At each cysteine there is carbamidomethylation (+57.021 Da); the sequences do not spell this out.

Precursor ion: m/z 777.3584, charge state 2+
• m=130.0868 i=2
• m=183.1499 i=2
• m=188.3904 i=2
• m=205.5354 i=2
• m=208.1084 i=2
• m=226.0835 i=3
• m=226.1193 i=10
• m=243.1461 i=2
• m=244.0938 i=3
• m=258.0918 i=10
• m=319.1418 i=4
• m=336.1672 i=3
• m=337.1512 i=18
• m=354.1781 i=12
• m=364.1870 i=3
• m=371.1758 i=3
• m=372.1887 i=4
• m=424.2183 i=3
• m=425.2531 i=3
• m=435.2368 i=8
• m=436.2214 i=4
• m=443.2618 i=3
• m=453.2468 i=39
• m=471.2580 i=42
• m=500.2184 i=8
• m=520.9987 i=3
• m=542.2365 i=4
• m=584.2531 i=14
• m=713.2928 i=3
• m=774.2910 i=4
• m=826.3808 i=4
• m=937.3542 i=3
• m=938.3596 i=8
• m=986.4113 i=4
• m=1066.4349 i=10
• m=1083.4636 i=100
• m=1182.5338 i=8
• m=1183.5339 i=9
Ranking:
1) ENKVPCLECNYK (99%)
Elemental formula: C65H104N18O22S2
Calculated mass: 1552.7014 Da
Precursor error: +0.5 ppm
Organism: Mus musculus
Measured neutral mass: 1552.702 Da
Residues the ladder does not order: E1-N2, N10-K12
Annotation: y1-17 130.0868, b2-18 226.0835, int NK 243.1461, b2 244.0938, int PC 258.0918, b3-18 354.1781, int PCL 371.1758, b3 372.1887, y3 424.2183, a4 443.2618, b4-18 453.2468, b4 471.2580, int PCLE 500.2184, y8^2+ 542.2365, y4 584.2531, y5 713.2928, int PCLECN 774.2910, y6 826.3808, y7 986.4113, y8-17 1066.4349, y8 1083.4636, y9 1182.5338, y9 iso1 1183.5339

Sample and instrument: Material from Mus musculus was analysed. Recorded for this sample: material: soleus muscle fiber sarcoplasm, laser-microdissected; extract: tryptic digest. The enzyme used for digestion was trypsin. Acquisition was done on Q Exactive.